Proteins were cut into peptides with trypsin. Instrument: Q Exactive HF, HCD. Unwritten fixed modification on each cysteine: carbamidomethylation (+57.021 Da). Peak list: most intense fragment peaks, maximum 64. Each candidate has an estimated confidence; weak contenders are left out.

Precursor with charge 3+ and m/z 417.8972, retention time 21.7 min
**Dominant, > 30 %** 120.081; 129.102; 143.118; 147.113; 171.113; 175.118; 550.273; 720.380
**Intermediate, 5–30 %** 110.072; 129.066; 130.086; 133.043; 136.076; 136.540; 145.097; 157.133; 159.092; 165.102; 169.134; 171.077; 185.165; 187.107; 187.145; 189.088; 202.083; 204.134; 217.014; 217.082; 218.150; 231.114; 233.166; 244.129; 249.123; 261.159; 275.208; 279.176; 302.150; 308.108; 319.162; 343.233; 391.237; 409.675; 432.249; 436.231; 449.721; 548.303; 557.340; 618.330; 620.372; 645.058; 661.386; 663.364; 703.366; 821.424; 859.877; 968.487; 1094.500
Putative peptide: AVIFCLSADKK - secure
Elemental formula: C56H94N14O16S
Theoretical neutral mass: 1250.6693 Da
Mass error: +0.4 ppm
Explained intensity: 40%
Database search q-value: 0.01
Order not fixed by the main ion series: A1-V2, S7-D9
Peaks accounted for: 120.081 [immonium F], 129.102 [y1-H2O], 130.086 [y1-NH3], 133.043 [immonium C(cam)], 143.118 [a2], 147.113 [y1], 171.113 [b2], 187.107 [y3-NH3²⁺], 275.208 [y2], 548.303 [y5], 661.386 [y6], 821.424 [y7], 968.487 [y8]